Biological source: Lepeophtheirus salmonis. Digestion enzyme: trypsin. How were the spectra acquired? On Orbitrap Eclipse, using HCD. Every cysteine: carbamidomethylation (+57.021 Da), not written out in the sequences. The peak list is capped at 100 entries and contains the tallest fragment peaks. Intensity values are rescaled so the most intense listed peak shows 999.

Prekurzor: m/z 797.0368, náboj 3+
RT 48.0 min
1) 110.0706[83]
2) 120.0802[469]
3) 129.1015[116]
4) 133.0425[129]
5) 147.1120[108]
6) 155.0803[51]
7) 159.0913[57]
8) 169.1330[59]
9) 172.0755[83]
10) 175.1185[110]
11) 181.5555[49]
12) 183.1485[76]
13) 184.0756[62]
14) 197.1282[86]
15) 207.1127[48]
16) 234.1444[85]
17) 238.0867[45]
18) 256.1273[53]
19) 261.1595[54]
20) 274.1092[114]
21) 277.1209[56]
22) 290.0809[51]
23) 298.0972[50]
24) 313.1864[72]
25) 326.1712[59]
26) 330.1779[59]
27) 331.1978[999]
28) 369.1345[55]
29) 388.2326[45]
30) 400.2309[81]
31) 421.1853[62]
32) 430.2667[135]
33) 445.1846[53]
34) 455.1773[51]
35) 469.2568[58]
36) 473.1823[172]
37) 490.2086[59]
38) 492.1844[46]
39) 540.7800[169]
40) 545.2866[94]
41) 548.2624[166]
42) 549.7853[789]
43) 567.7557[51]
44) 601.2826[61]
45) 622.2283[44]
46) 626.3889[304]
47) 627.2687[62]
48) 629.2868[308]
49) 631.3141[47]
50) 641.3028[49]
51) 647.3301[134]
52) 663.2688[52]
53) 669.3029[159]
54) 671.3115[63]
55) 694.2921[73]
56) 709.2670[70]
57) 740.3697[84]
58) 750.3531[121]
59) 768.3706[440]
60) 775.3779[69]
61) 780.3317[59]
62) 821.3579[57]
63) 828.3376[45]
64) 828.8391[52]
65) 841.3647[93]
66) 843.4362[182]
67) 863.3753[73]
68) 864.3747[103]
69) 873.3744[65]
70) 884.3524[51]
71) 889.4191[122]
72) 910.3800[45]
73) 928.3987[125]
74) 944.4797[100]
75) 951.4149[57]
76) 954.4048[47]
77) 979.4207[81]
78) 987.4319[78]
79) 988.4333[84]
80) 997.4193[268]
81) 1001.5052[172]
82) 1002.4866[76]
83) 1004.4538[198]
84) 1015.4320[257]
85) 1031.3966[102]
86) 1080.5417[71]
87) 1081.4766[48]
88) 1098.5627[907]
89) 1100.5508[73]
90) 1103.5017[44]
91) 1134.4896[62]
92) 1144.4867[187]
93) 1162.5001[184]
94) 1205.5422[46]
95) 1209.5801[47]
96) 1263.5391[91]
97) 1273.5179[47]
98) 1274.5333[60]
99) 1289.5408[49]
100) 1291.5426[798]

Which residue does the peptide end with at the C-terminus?
Residue: lysine (K).

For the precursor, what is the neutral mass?
The value is 2388.089 Da, the product of (m/z − 1.00728) and 3.

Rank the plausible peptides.
- FLAHCPDSSFEPGTGCPVVPSK, probability 99%

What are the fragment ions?
110.0706 is imm. H; 120.0802 is imm. F; 129.1015 is y1-H2O; 133.0425 is imm. C(cam); 147.1120 is y1; 155.0803 is internal-PG; 169.1330 is internal-PV-CO; 197.1282 is internal-PV; 234.1444 is y2; 256.1273 is internal-PGT; 261.1595 is b2; 277.1209 is internal-FE; 298.0972 is internal-HC; 313.1864 is y3-H2O; 331.1978 is y3; 369.1345 is internal-AHC; 421.1853 is b7(2+); 430.2667 is y4; 469.2568 is b4; 473.1823 is internal-PGTGC; 540.7800 is y11-H2O(2+); 549.7853 is y11(2+); 626.3889 is y6; 629.2868 is b5; 841.3647 is b7; 843.4362 is y8; 910.3800 is b8-H2O; 928.3987 is b8; 944.4797 is y9; 987.4319 is a9; 988.4333 is a9 13C; 997.4193 is b9-H2O; 1001.5052 is y10; 1015.4320 is b9; 1080.5417 is y11-H2O; 1098.5627 is y11; 1144.4867 is b10-H2O; 1162.5001 is b10; 1263.5391 is a11; 1273.5179 is b11-H2O; 1291.5426 is b11

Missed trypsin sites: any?
None.

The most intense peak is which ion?
You are looking at y3 at m/z 331.1978, which corresponds to the last 3 residues (PSK), charge 1+.